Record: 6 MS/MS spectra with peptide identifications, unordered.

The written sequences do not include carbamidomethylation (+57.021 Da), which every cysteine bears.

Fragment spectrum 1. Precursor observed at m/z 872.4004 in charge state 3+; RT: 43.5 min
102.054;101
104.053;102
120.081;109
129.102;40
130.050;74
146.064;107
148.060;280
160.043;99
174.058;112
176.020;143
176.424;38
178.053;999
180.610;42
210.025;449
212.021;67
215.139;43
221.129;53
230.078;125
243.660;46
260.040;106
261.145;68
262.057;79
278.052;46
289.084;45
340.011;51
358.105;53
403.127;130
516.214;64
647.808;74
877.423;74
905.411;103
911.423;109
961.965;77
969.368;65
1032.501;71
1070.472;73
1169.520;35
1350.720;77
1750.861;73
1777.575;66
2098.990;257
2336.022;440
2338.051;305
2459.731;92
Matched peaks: {"148.060": "y1", "261.145": "y2", "174.058": "b1", "289.084": "b2", "403.127": "b3", "516.214": "b4", "905.411": "b15^2", "961.965": "b16^2", "130.050": "y1-H2O", "2338.051": "b20-NH3", "1169.520": "b20-NH3^2", "146.064": "a1", "102.054": "immonium E", "104.053": "immonium M"}
Leading candidate: (+42.01)-MDNLSSEEIQQRAHQITDESLE, strong, 90%
Intensity explained: 28% | Bond coverage: 8 of 21 | Residues whose order the peaks leave open: S5-Q15, T17-S20

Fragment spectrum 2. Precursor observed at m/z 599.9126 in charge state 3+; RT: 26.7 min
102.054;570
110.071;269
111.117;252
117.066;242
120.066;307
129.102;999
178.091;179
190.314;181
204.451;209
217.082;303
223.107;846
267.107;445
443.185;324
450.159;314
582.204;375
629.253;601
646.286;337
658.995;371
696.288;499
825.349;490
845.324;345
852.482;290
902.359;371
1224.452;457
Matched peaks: {"120.066": "y1", "443.185": "y4", "629.253": "y6", "845.324": "y8", "902.359": "y9", "825.349": "b7", "102.054": "y1-H2O", "223.107": "a2", "217.082": "internal SE", "267.107": "internal HE", "110.071": "immonium H"}
Leading candidate: SYKMADEAGSEADHEGT, strong, 90%
Intensity explained: 51% | Bond coverage: 6 of 16 | Residues whose order the peaks leave open: S1-E7, S10-E11, A12-D13, H14-G16

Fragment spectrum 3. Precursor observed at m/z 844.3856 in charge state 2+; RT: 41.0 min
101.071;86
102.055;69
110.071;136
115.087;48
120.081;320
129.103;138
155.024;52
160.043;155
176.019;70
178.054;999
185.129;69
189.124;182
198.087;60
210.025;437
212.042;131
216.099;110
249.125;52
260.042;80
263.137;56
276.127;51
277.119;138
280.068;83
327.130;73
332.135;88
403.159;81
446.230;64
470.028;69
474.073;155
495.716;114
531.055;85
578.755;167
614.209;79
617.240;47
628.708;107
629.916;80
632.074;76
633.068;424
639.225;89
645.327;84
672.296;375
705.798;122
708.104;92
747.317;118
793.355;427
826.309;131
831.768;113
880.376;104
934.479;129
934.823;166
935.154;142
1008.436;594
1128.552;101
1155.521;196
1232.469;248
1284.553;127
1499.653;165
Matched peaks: {"189.124": "y2", "793.355": "b7", "880.376": "b8", "1008.436": "b9", "1155.521": "b10", "1284.553": "b11", "1499.653": "b14", "495.716": "b9-H2O^2", "705.798": "b13-H2O^2", "198.087": "internal GSA-H2O", "216.099": "internal GSA", "101.071": "immonium Q", "102.055": "immonium E", "120.081": "immonium F"}
Leading candidate: DSGRDYVSQFEGSALG, strong, 90%
Intensity explained: 31% | Bond coverage: 6 of 15 | Residues whose order the peaks leave open: D1-V7, G12-A14, L15-G16

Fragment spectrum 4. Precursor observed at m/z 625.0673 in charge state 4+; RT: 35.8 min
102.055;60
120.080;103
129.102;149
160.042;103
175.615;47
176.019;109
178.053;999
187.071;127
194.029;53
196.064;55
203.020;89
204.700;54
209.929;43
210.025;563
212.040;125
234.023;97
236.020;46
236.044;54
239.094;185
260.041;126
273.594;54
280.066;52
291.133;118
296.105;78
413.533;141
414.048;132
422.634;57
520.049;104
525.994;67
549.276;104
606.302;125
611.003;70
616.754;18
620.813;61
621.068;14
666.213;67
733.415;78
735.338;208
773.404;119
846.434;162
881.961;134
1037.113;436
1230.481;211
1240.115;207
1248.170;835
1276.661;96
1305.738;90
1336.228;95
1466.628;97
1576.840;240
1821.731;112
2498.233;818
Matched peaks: {"733.415": "y6", "1576.840": "y13", "846.434": "y14^2", "881.961": "y15^2", "549.276": "b5", "606.302": "b6", "735.338": "b7", "620.813": "parent-NH3^4", "102.055": "immonium E", "120.080": "immonium F", "621.068": "parent-NH3^4 M+1"}
Leading candidate: RTFGSGEADCGLRPLFEKKSLE, strong, 90%
Intensity explained: 15% | Bond coverage: 6 of 21 | Residues whose order the peaks leave open: R1-S5, C10-F16, E17-E22

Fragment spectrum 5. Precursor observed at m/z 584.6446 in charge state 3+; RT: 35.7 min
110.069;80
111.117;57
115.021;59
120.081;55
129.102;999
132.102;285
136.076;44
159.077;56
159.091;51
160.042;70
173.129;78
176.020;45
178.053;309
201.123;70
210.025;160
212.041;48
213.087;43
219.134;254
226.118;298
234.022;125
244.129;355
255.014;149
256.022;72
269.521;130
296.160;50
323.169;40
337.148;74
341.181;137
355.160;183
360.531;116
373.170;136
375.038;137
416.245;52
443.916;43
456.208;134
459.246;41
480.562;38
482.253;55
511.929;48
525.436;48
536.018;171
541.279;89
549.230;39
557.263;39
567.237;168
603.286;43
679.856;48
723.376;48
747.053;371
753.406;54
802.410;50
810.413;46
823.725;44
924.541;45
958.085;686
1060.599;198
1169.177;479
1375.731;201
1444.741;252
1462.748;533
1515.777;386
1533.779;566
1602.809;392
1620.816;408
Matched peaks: {"132.102": "y1", "219.134": "y2", "416.245": "b4", "1060.599": "b9", "1375.731": "b11", "1462.748": "b12", "1533.779": "b13", "1620.816": "b14", "201.123": "y2-H2O", "541.279": "y9-NH3^2", "679.856": "b11-NH3^2", "1444.741": "b12-H2O", "723.376": "b12-NH3^2", "1515.777": "b13-H2O", "1602.809": "b14-H2O", "802.410": "b14-NH3^2", "110.069": "immonium H", "159.091": "immonium W"}
Leading candidate: SSKITHRIHWESASL, strong, 90%
Intensity explained: 37% | Bond coverage: 6 of 14 | Residues whose order the peaks leave open: S1-I4, T5-H9, W10-E11

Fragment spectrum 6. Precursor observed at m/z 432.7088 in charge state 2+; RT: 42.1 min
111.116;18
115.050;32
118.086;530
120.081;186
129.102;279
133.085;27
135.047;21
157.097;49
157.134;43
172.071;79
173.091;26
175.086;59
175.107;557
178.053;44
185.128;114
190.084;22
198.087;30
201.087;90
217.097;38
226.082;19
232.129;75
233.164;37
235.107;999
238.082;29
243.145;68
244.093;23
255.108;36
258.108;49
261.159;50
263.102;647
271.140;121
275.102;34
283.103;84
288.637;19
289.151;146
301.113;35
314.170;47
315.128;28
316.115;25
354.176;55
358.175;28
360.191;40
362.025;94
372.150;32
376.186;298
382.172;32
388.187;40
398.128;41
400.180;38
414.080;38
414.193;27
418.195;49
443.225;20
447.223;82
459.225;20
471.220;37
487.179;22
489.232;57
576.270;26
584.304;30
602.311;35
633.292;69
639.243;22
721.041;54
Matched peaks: {"118.086": "y1", "175.107": "y2", "232.129": "y3", "289.151": "y4", "418.195": "y5", "489.232": "y6", "602.311": "y7", "263.102": "b2", "376.186": "b3", "447.223": "b4", "576.270": "b5", "633.292": "b6", "157.097": "y2-H2O", "271.140": "y4-H2O", "400.180": "y5-H2O", "471.220": "y6-H2O", "584.304": "y7-H2O", "358.175": "b3-H2O", "235.107": "a2", "115.050": "internal GG", "157.134": "internal LA-CO", "172.071": "internal GGG", "173.091": "internal AE-CO", "185.128": "internal LA", "201.087": "internal AE", "226.082": "internal EGG-H2O", "233.164": "internal FL-CO", "244.093": "internal EGG", "258.108": "internal AEG", "261.159": "internal FL", "301.113": "internal EGGG", "314.170": "internal LAE", "315.128": "internal AEGG", "120.081": "immonium F"}
Leading candidate: DFLAEGGGV, very strong, 98%
Intensity explained: 78% | Bond coverage: 7 of 8 | Residues whose order the peaks leave open: D1-F2

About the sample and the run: Species sampled: Homo sapiens. Measurement was carried out with no protease digestion. Tandem mass spectra were obtained on Q Exactive.